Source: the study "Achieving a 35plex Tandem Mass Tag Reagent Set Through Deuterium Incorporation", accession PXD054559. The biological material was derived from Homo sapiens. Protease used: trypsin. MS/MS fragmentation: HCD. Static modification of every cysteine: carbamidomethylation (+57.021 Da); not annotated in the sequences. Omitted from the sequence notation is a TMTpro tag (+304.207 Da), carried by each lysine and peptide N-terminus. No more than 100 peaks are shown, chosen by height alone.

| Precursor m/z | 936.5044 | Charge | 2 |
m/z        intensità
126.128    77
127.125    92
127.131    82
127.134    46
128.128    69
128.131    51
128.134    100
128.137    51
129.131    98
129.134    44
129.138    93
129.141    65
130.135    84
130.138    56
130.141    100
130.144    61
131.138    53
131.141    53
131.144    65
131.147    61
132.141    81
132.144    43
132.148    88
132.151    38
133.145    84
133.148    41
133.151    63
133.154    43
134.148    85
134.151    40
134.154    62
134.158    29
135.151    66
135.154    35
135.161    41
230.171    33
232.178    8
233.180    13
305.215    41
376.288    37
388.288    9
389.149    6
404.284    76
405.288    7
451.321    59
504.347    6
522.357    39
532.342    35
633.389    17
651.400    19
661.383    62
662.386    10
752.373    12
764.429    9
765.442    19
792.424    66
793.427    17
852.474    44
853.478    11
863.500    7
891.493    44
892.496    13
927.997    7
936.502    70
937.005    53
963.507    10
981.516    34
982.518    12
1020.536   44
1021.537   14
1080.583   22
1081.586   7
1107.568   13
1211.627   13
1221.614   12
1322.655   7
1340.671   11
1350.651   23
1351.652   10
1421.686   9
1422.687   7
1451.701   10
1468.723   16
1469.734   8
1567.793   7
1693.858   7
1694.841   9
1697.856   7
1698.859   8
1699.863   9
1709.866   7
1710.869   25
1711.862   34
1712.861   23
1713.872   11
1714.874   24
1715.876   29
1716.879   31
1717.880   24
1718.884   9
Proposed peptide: VQEMVESNEAK
Confidence: 99%
PTMs: only the fixed ones
Precursor error: -0.7 ppm
Intensity explained: 91%
Cleavages seen: 10 of 10
From protein: GTPase-activating protein and VPS9 domain-containing protein 1 (GAPVD1, Q14C86)
Residues: 247-257
Species: Homo sapiens
Ions assigned: 451.321 y1, 522.357 y2, 651.400 y3, 765.442 y4, 852.474 y5, 981.516 y6, 1080.583 y7, 1211.627 y8, 1340.671 y9, 1468.723 y10, 404.284 b1, 532.342 b2, 661.383 b3, 792.424 b4, 891.493 b5, 1020.536 b6, 1107.568 b7, 1221.614 b8, 1350.651 b9, 1421.686 b10, 963.507 y6-H2O, 1322.655 y9-H2O, 1451.701 y10-NH3, 376.288 a1, 504.347 a2, 633.389 a3, 764.429 a4, 863.500 a5, 927.997 prec-NH3++, 936.502 prec++, 389.149 QEM internal, 305.215 intact tag, 126.128 reporter, 127.125 reporter, 127.131 reporter, 127.134 reporter, 128.128 reporter, 128.131 reporter, 128.134 reporter, 128.137 reporter, 129.131 reporter, 129.134 reporter, 129.138 reporter, 129.141 reporter, 130.135 reporter, 130.138 reporter, 130.141 reporter, 130.144 reporter, 131.138 reporter, 131.141 reporter, 131.144 reporter, 131.147 reporter, 132.141 reporter, 132.144 reporter, 132.148 reporter, 132.151 reporter, 133.145 reporter, 133.148 reporter, 133.151 reporter, 133.154 reporter, 134.148 reporter, 134.151 reporter, 134.154 reporter, 134.158 reporter, 135.151 reporter, 135.154 reporter, 135.161 reporter, 405.288 b1 isotope, 662.386 b3 isotope, 793.427 b4 isotope, 853.478 y5 isotope, 892.496 b5 isotope, 937.005 prec++ isotope, 982.518 y6 isotope, 1021.537 b6 isotope, 1081.586 y7 isotope, 1351.652 b9 isotope, 1422.687 b10 isotope, 1469.734 y10 isotope